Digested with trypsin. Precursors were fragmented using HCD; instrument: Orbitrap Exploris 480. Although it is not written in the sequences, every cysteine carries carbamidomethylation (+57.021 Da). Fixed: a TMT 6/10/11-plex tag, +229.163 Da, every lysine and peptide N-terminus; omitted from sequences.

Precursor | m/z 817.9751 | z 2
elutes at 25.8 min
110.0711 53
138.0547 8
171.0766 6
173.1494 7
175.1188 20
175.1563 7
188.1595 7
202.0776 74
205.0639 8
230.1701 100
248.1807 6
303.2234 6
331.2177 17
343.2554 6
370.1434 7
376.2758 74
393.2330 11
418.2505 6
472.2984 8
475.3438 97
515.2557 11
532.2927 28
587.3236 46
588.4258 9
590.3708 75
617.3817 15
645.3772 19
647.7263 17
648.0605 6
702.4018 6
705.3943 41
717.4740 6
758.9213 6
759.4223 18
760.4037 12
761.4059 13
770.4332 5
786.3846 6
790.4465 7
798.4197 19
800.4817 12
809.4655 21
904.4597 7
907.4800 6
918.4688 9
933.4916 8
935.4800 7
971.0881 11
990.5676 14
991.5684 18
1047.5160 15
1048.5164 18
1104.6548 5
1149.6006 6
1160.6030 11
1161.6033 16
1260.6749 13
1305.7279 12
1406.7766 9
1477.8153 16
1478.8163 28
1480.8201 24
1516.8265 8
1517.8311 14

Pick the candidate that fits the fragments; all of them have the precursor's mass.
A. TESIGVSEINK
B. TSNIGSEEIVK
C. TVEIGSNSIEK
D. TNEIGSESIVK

Answer: B
b and y ions that find a matching peak: 2 for A, 13 for B, 2 for C and 6 for D.

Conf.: 99%
Peak identities: 376.2758 y1, 475.3438 y2, 588.4258 y3, 717.4740 y4, 990.5676 y7, 331.2177 b1, 418.2505 b2, 532.2927 b3, 645.3772 b4, 702.4018 b5, 918.4688 b7, 1047.5160 b8, 1160.6030 b9, 303.2234 a1, 617.3817 a4, 809.4655 precursor-NH3++, 230.1701 tag ion, 1048.5164 b8 isotope